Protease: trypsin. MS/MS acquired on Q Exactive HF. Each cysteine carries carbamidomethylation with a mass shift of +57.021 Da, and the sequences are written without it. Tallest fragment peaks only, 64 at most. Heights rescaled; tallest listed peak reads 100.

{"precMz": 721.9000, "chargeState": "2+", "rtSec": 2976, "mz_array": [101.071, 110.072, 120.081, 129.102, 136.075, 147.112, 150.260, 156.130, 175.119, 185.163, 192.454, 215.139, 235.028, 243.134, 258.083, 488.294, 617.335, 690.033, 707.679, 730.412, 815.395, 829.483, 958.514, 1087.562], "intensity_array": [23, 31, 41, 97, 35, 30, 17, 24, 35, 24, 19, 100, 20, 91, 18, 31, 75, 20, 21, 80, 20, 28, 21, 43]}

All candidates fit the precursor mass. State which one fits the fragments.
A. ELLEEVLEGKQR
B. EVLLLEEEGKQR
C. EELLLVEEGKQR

A fits best. b and y ion matches: 8 for A, 3 for B and 4 for C.

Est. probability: 99%
What each peak is:
imm(Q): 101.071
y1: 175.119
a2: 215.139
b2: 243.134
y4: 488.294
y5: 617.335
y6: 730.412
y7: 829.483
y8: 958.514
y9: 1087.562